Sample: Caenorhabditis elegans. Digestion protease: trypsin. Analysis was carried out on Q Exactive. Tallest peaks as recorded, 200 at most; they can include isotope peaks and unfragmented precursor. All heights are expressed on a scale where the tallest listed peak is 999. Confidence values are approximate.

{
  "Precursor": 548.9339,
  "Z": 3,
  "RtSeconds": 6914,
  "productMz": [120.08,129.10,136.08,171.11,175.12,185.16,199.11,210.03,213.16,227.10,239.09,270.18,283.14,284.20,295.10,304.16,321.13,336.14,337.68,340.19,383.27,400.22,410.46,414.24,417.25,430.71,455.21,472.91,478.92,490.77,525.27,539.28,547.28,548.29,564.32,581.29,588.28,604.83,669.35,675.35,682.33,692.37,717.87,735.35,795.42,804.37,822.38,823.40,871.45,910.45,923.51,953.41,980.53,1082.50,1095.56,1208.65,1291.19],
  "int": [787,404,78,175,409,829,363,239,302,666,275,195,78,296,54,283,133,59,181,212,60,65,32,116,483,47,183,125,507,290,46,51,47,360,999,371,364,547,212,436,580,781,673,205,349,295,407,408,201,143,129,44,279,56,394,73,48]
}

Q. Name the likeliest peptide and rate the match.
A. KMGGVDFSMQFLER
Probability: 99%

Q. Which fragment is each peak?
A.
ion	m/z
imm. F	120.08
y1	175.12
y2	304.16
y5-18^2+	337.68
y3-17	400.22
y3	417.25
y4-17	547.28
y4	564.32
b6	588.28
y5-17	675.35
y5	692.37
b7	735.35
b8-18	804.37
b8	822.38
y6	823.40
y7	910.45
b9	953.41